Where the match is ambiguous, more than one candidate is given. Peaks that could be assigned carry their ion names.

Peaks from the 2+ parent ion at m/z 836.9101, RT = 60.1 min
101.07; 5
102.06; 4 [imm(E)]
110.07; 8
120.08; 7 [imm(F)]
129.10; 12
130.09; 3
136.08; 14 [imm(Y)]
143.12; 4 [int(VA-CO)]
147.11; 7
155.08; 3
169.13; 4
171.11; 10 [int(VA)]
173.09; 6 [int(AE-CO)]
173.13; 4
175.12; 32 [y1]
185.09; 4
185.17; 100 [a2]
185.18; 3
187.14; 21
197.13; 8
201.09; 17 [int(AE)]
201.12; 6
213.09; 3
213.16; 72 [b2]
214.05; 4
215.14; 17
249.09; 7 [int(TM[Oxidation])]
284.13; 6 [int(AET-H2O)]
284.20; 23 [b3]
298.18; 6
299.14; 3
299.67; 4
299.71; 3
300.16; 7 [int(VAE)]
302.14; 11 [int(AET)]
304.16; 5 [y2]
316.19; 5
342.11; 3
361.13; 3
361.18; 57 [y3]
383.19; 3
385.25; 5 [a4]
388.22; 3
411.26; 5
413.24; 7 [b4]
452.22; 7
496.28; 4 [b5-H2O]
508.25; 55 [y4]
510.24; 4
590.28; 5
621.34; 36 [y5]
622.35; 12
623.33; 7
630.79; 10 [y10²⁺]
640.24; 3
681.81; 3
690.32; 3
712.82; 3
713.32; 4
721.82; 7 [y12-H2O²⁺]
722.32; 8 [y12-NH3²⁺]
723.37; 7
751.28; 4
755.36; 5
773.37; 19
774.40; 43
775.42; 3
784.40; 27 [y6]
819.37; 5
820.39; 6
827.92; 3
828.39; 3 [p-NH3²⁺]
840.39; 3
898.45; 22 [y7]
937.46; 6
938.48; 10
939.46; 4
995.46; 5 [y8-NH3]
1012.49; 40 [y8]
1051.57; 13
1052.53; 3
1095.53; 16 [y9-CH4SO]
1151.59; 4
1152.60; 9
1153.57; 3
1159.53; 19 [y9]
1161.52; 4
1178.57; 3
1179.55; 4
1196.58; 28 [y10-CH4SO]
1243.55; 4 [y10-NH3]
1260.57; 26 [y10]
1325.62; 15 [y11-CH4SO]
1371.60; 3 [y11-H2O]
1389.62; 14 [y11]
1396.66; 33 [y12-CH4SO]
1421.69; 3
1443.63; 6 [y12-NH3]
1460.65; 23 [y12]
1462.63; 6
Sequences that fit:
#1 IVAETM[Oxidation]NNYLFGER (prob. 99%)
PTMs: oxidation on M6 | Calculated monoisotopic mass: 1671.7927 Da | Precursor error: +7.8 ppm | Bonds covered: 12 of 13 | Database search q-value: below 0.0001

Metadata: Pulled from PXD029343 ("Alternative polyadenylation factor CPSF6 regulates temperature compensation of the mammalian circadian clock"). The material is from Homo sapiens. The sample: strain: U-2 OS; material: cells. Protease for the digest: trypsin. These are HCD spectra acquired on Q Exactive HF.